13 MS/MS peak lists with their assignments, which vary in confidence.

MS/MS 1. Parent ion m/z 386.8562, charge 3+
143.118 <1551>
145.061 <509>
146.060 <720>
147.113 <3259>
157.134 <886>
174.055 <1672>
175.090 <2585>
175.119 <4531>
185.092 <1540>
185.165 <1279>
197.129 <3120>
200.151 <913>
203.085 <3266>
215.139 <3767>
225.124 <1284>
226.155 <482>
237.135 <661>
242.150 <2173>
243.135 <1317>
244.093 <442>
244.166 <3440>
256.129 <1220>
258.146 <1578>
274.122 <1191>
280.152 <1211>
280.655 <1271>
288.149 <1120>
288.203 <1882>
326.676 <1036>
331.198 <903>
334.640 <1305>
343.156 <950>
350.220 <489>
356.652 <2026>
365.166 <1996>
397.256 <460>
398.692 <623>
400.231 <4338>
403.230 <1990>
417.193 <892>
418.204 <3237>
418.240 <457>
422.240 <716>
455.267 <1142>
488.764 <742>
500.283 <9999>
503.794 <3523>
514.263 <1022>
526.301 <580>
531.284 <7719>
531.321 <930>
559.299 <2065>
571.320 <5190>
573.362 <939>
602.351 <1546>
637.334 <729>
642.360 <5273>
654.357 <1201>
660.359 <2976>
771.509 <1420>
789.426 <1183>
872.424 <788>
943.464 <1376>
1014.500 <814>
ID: GSAAW(diox)QEHLK, probability 40%
Ions assigned: 145.061 [b2]; 147.113 [y1]; 397.256 [y3]; 526.301 [y4]; 637.334 [y5-NH3]; 654.357 [y5]; 872.424 [y6]; 943.464 [y7]; 1014.500 [y8]

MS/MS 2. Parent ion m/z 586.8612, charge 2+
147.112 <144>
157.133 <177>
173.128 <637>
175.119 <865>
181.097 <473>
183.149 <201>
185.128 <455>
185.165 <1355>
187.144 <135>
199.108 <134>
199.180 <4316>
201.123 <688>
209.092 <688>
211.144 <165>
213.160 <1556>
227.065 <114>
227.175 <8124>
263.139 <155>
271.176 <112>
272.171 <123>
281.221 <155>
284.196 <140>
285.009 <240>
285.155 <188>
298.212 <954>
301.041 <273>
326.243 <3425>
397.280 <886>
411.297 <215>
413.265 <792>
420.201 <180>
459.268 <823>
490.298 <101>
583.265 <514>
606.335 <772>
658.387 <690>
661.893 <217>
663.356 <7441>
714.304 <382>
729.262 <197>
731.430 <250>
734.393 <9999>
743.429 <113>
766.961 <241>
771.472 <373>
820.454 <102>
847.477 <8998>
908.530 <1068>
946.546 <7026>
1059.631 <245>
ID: ILVLAGFGNLR, probability 99%
Mods: none
Protein: Eukaryotic translation initiation factor 2A (Eif2a, Q8BJW6)
Cleavage: one end was not made by the enzyme
Order not fixed by the main ion series: N9-L10
Ions assigned: 157.133 [internal-LA-CO]; 175.119 [y1]; 185.128 [internal-LA]; 185.165 [internal-LV-CO]; 199.180 [a2]; 213.160 [internal-LV]; 227.175 [b2]; 271.176 [y2-NH3]; 284.196 [internal-VLA]; 285.155 [internal-GNL]; 326.243 [b3]; 397.280 [internal-LVLA]; 459.268 [y4]; 606.335 [y5]; 663.356 [y6]; 734.393 [y7]; 771.472 [b8]; 847.477 [y8]; 946.546 [y9]; 1059.631 [y10]

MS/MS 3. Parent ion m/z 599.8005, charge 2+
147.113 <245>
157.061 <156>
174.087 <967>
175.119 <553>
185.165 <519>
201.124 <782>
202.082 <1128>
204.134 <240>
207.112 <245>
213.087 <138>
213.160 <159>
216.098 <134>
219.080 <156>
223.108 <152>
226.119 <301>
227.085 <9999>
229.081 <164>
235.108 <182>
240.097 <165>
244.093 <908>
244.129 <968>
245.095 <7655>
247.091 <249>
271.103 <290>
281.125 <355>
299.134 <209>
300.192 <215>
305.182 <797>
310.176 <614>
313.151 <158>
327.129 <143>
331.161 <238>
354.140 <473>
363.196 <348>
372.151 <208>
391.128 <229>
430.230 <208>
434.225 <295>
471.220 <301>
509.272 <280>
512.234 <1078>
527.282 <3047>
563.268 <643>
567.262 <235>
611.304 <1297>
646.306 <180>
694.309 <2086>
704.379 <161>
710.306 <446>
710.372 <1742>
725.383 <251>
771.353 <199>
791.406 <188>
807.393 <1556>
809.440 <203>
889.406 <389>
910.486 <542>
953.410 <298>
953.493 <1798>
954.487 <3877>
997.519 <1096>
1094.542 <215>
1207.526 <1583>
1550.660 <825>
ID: NSSTVVVSDKY, probability 99%
Mods: none
Protein: Serine/threonine-protein phosphatase 1 regulatory subunit 10 (Ppp1r10, Q80W00)
Cleavage: one end was not made by the enzyme
Order not fixed by the main ion series: N1-S2, S8-D9, K10-Y11
Ions assigned: 174.087 [a2]; 202.082 [b2]; 271.103 [b3-H2O]; 310.176 [y2]; 372.151 [b4-H2O]; 471.220 [b5-H2O]; 512.234 [y4]; 611.304 [y5]; 710.372 [y6]; 809.440 [y7]; 910.486 [y8]; 997.519 [y9]

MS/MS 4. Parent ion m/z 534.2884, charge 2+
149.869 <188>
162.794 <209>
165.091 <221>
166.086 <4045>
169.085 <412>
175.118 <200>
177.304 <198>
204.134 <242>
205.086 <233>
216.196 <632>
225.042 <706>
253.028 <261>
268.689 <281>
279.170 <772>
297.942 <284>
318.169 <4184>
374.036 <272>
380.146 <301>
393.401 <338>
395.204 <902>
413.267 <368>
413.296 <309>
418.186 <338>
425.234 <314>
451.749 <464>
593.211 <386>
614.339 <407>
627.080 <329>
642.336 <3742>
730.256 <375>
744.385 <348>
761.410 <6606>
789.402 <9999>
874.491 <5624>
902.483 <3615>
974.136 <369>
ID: RPVSAMFIF, probability 40%
Ions assigned: 166.086 [y1]; 279.170 [y2]; 395.204 [b7 2+]; 451.749 [b8 2+]; 614.339 [a6]; 642.336 [b6]; 761.410 [a7]; 789.402 [b7]; 874.491 [a8]; 902.483 [b8]

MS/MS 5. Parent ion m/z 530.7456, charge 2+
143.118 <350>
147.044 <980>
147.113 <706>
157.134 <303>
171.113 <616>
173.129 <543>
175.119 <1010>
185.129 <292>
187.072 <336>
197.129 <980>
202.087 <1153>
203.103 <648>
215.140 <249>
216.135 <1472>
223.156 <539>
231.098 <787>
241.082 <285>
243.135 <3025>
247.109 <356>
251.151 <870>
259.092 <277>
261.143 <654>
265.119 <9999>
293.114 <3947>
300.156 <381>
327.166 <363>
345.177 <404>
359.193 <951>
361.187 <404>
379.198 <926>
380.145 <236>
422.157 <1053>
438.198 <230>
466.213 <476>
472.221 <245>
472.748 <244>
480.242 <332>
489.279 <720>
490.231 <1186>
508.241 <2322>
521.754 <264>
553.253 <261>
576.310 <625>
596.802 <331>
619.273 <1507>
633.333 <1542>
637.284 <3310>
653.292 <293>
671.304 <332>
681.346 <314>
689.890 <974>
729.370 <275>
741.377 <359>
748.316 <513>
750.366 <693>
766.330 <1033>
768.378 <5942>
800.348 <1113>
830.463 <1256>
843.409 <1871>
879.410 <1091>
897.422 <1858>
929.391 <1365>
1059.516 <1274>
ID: YESKEEIY, probability 65%; else YSEKEEIY, probability 10%
Two adjacent residues could be the other way round.
Ions assigned under the best match: 215.140 [internal-EI-CO]; 216.135 [internal-SK]; 231.098 [internal-EE-CO]; 241.082 [internal-EE-H2O]; 243.135 [internal-EI]; 259.092 [internal-EE]; 265.119 [a2]; 293.114 [b2]; 327.166 [internal-ESK-H2O]; 345.177 [internal-ESK]; 380.145 [b3]; 490.231 [b4-H2O]; 508.241 [b4]; 553.253 [y4]; 619.273 [b5-H2O]; 637.284 [b5]; 681.346 [y5]; 748.316 [b6-H2O]; 750.366 [y6-H2O]; 766.330 [b6]; 768.378 [y6]; 879.410 [b7]; 897.422 [y7]

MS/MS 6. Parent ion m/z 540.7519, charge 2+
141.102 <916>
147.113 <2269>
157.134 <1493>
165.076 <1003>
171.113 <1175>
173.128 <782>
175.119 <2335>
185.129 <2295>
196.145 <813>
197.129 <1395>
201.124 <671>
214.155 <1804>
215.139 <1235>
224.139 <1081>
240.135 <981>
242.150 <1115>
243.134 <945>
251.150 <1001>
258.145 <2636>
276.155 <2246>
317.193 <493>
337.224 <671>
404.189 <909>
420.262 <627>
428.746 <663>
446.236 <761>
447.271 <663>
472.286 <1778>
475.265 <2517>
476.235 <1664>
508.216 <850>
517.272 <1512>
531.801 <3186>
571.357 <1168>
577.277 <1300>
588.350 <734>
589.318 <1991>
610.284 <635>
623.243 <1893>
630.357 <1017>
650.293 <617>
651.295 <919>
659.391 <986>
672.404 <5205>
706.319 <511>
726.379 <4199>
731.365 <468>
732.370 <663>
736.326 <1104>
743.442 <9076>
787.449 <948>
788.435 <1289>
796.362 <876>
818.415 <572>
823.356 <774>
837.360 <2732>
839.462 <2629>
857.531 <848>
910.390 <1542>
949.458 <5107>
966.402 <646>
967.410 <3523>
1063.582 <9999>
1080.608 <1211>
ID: LGSSLDW(diox)DR, probability 90%
Mods: dioxidation on W7
Protein: Valine--tRNA ligase (Vars1, Q9Z1Q9)
Order not fixed by the main ion series: W7-D8
Ions assigned: 171.113 [b2]; 175.119 [y1]; 240.135 [b3-H2O]; 258.145 [b3]; 508.216 [y3]; 623.243 [y4]; 736.326 [y5]; 823.356 [y6]; 910.390 [y7]; 967.410 [y8]

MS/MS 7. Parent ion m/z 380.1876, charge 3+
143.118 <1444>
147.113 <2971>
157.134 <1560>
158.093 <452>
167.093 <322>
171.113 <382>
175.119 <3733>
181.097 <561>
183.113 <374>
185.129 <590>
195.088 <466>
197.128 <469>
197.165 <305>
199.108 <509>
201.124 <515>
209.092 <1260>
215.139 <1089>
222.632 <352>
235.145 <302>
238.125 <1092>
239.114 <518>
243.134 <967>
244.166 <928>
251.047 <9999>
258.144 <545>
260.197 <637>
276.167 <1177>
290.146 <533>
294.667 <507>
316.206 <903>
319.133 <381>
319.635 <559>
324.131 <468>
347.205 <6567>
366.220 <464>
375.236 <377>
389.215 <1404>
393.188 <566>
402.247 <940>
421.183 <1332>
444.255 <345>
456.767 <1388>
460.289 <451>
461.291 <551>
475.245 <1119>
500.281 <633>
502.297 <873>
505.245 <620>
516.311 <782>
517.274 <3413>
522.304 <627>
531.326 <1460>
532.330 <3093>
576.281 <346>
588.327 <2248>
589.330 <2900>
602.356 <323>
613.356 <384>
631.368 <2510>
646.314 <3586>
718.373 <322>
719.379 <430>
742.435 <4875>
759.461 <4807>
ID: PEGHESLVDR, probability 99%
Mods: none
Protein: Valine--tRNA ligase (Vars1, Q9Z1Q9)
Order not fixed by the main ion series: P1-H4
Ions assigned: 158.093 [y1-NH3]; 175.119 [y1]; 199.108 [a2]; 209.092 [b2-H2O]; 290.146 [y2]; 319.133 [b6 2+]; 389.215 [y3]; 393.188 [a4]; 421.183 [b4]; 502.297 [y4]; 589.330 [y5]; 718.373 [y6]

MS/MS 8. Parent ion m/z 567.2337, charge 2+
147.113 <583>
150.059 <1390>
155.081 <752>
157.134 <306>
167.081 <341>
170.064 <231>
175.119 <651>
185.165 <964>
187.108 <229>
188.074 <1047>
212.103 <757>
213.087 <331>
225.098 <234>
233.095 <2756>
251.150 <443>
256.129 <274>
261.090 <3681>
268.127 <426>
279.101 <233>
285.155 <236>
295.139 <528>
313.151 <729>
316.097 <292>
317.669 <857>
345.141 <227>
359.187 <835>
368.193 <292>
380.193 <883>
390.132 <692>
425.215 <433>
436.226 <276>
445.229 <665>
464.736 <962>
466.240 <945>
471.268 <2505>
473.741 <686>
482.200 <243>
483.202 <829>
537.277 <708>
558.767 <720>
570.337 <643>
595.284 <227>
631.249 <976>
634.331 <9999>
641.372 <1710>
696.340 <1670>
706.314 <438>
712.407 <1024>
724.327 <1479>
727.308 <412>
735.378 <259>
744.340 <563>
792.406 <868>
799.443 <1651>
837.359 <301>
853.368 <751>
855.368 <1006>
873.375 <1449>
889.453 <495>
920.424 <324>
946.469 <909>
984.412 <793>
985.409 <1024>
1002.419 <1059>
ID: MEELHSQEM, probability 99%
Mods: none
Protein: Splicing factor, proline- and glutamine-rich (Sfpq, Q8VIJ6)
Cleavage: one end was not made by the enzyme
Order not fixed by the main ion series: H5-S6
Ions assigned: 150.059 [y1]; 233.095 [a2]; 261.090 [b2]; 279.101 [y2]; 345.141 [internal-SQE]; 380.193 [internal-ELH]; 390.132 [b3]; 466.240 [internal-LHSQ]; 482.200 [internal-HSQE]; 631.249 [y5]; 727.308 [b6]; 744.340 [y6]; 837.359 [b7-H2O]; 855.368 [b7]; 873.375 [y7]; 984.412 [b8]; 1002.419 [y8]

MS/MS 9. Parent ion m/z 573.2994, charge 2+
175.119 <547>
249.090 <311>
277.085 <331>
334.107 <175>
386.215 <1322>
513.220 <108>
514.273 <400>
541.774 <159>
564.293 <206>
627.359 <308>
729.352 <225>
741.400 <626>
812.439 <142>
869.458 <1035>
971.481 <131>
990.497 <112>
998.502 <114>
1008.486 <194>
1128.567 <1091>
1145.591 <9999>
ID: QSRVEELER, probability 70%
Ions assigned: 175.119 [y1]; 564.293 [p-H2O 2+]; 729.352 [b6]; 971.481 [b8]; 1145.591 [p]

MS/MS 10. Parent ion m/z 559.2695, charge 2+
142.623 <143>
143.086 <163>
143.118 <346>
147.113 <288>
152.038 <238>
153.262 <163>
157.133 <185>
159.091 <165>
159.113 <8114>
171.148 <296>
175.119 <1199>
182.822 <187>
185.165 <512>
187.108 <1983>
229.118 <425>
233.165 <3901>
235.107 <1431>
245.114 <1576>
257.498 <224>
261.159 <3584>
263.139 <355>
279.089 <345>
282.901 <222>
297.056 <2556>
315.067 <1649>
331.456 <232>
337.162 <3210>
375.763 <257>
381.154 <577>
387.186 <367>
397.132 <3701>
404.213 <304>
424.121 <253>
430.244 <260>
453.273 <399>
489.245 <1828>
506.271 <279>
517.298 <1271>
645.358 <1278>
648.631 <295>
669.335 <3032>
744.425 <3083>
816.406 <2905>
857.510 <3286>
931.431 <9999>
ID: SVDFYW(diox)LR, probability 90%
Mods: dioxidation on W6
Protein: Large ribosomal subunit protein mL65 (Mrps30, Q9D0G0)
Order not fixed by the main ion series: S1-V2, W6-L7
Ions assigned: 159.091 [immonium W]; 159.113 [a2]; 175.119 [y1]; 187.108 [b2]; 489.245 [y3-NH3]; 506.271 [y3]; 669.335 [y4]; 816.406 [y5]; 931.431 [y6]

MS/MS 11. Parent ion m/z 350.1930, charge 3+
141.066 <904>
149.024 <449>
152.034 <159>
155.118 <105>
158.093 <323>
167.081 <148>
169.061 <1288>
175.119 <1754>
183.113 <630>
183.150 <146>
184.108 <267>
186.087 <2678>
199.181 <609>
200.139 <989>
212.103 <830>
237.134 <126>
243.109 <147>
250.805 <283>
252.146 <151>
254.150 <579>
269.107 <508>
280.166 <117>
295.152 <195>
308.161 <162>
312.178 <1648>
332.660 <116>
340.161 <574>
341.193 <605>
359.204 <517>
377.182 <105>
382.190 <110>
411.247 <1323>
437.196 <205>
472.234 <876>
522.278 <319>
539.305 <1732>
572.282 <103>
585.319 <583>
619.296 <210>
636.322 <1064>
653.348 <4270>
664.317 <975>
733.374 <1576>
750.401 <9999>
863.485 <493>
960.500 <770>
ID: ANLPNQVHR, probability 99%
Mods: none
Protein: Septin-2 (Septin2, P42208)
Cleavage: one end was not made by the enzyme
Order not fixed by the main ion series: A1-N2
Ions assigned: 158.093 [a2]; 169.061 [b2-NH3]; 175.119 [y1]; 184.108 [internal-PN-CO]; 186.087 [b2]; 212.103 [internal-PN]; 237.134 [internal-VH]; 243.109 [internal-NQ]; 250.805 [y6 3+]; 295.152 [y2-NH3]; 312.178 [y2]; 340.161 [internal-PNQ]; 411.247 [y3]; 522.278 [y4-NH3]; 539.305 [y4]; 636.322 [y5-NH3]; 653.348 [y5]; 733.374 [y6-NH3]; 750.401 [y6]; 863.485 [y7]; 960.500 [y8-NH3]

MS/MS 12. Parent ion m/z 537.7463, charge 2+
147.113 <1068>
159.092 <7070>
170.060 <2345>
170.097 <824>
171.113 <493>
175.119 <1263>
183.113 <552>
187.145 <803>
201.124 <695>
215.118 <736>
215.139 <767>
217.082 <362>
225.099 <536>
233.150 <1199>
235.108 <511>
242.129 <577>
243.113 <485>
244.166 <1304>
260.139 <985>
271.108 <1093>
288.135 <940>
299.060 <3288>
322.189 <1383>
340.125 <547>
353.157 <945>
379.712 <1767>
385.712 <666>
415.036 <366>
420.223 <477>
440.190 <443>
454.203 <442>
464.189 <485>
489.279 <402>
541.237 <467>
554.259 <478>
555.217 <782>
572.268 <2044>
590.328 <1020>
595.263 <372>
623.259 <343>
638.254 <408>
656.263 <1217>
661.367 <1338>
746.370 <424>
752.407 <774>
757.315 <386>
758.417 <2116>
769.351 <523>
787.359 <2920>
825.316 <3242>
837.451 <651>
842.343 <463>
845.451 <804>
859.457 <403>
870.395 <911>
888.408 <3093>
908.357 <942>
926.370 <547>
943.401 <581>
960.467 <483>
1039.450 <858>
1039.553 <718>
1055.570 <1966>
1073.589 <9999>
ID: WTSQHSDTL, probability 99%
Mods: none
Protein: La-related protein 1 (Larp1, Q6ZQ58)
Cleavage: one end was not made by the enzyme
Order not fixed by the main ion series: S3-Q4, H5-D7, T8-L9
Ions assigned: 159.092 [immonium W]; 215.139 [y2-H2O]; 233.150 [y2]; 260.139 [a2]; 288.135 [b2]; 340.125 [internal-HSD]; 353.157 [internal-SQH]; 440.190 [internal-SQHS]; 454.203 [internal-TSQH]; 554.259 [y5-H2O]; 572.268 [y5]; 623.259 [b5-NH3]; 769.351 [y7-H2O]; 787.359 [y7]; 825.316 [b7-NH3]; 842.343 [b7]; 870.395 [y8-H2O]; 888.408 [y8]; 926.370 [b8-NH3]

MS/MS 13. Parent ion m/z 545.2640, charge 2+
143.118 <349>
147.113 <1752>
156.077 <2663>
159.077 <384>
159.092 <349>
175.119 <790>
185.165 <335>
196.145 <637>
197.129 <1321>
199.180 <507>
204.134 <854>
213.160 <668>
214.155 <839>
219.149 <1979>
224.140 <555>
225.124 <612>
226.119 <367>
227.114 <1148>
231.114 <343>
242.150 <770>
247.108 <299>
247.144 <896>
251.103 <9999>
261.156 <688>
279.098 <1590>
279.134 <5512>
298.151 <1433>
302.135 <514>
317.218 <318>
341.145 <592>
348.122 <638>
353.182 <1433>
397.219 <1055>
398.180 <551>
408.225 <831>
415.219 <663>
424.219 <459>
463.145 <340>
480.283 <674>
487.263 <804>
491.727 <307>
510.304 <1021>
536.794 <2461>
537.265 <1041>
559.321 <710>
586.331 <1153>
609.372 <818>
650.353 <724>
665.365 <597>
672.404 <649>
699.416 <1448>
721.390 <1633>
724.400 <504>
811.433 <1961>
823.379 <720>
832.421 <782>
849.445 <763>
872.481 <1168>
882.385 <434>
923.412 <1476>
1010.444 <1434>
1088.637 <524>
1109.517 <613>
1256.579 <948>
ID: DYSDVIVAAH, probability 99%
Mods: none
Cleavage: one end was not made by the enzyme
Order not fixed by the main ion series: D1-Y2
Ions assigned: 156.077 [y1]; 227.114 [y2]; 242.150 [internal-VAA]; 251.103 [a2]; 279.098 [b2]; 298.151 [y3]; 302.135 [internal-SDV]; 348.122 [b3-H2O]; 397.219 [y4]; 415.219 [internal-SDVI]; 463.145 [b4-H2O]; 510.304 [y5]; 609.372 [y6]; 724.400 [y7]; 811.433 [y8]

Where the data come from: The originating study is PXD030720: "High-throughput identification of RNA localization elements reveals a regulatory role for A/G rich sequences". Biological source: Mus musculus. The digestion used trypsin. Instrument | Q Exactive HF. The software merged each recognised isotope cluster into one peak at charge 1.